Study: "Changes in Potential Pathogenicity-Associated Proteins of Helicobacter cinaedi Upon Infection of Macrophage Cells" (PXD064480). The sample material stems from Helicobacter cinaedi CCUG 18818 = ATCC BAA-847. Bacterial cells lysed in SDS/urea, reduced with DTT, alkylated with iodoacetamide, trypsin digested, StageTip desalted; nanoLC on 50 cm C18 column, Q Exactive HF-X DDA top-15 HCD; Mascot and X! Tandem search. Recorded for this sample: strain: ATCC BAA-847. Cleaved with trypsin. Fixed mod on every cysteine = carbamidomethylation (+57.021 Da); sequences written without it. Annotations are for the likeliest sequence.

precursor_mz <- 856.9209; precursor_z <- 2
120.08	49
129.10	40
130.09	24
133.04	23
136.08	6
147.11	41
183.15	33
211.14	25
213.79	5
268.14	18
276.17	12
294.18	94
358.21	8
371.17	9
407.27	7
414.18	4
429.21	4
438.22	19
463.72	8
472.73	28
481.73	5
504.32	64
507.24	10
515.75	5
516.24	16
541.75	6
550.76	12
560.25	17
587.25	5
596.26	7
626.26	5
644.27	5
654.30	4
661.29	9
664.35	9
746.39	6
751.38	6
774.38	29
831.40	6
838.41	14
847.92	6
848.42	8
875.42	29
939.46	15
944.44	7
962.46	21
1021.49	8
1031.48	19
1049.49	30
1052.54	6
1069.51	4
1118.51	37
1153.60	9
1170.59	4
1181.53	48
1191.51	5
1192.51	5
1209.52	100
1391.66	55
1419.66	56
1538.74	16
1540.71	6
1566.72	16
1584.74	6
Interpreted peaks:
| m/z | ion |
|---|---|
| 147.11 | y1 |
| 294.18 | y2 |
| 407.27 | y3 |
| 504.32 | y4 |
| 664.35 | y5 |
| 751.38 | y6 |
| 838.41 | y7 |
| 939.46 | y8 |
| 1052.54 | y9 |
| 1153.60 | y10 |
| 268.14 | b2 |
| 560.25 | b4 |
| 661.29 | b5 |
| 774.38 | b6 |
| 875.42 | b7 |
| 438.22 | b7^2 |
| 962.46 | b8 |
| 481.73 | b8^2 |
| 1049.49 | b9 |
| 1209.52 | b10 |
| 1419.66 | b12 |
| 1566.72 | b13 |
| 129.10 | y1-H2O |
| 130.09 | y1-NH3 |
| 276.17 | y2-H2O |
| 414.18 | b3-NH3 |
| 644.27 | b5-NH3 |
| 429.21 | b7-H2O^2 |
| 944.44 | b8-H2O |
| 472.73 | b8-H2O^2 |
| 1031.48 | b9-H2O |
| 516.24 | b9-H2O^2 |
| 1191.51 | b10-H2O |
| 1192.51 | b10-NH3 |
| 596.26 | b10-H2O^2 |
| 746.39 | a6 |
| 1181.53 | a10 |
| 1391.66 | a12 |
| 1538.74 | a13 |
| 847.92 | parent-H2O^2 |
| 183.15 | int. PL-CO |
| 211.14 | int. PL |
| 358.21 | int. PLF |
| 371.17 | int. CPL |
| 120.08 | F immonium |
| 133.04 | C(cam) immonium |
| 136.08 | Y immonium |
| 848.42 | parent-H2O^2 13C |
Candidate: (pyro)-QRYETLTSSCPLFK
Reliability: 99%
Other possibilities: -
Modified residues: cyclisation to pyroglutamate on the N-terminus; Precursor error: +1.9 ppm; Matched intensity: 89%; Bond coverage: 11 of 13; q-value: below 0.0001; From protein: Probable malate:quinone oxidoreductase (mqo, A0AAI8QH39); Observed mass: 1711.827 Da